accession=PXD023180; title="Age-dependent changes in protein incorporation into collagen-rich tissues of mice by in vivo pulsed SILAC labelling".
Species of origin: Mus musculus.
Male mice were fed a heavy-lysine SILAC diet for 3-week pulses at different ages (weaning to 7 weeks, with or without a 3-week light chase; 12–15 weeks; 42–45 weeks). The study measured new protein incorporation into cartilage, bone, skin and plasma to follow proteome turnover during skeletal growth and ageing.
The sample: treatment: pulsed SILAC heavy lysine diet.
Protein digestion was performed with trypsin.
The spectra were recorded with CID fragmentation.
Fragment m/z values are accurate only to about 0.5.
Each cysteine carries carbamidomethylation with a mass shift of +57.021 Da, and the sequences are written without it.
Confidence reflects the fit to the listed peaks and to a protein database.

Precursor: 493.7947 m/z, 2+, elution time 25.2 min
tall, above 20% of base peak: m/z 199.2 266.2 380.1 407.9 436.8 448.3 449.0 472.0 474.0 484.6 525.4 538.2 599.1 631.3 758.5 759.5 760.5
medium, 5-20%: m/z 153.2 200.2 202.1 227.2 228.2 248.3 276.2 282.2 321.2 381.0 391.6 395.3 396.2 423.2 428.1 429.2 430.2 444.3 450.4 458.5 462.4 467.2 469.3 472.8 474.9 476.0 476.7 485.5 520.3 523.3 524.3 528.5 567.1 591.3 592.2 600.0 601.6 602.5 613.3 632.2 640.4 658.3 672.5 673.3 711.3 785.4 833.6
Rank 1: SNIK[Label:13C(6)]AAWGK[Label:13C(6)]
Probability correct: 99%
Elemental formula: C32[13C]12H71N13O12
Error: +0.1 ppm
Cleavages seen: 6 of 8
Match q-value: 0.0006
Precursor neutral mass: 985.575 Da
Assigned peaks: 153.2 is y1; 467.2 is y4; 538.2 is y5; 672.5 is y6; 785.4 is y7; 202.1 is b2; 520.3 is b5; 591.3 is b6; 484.6 is parent-18^2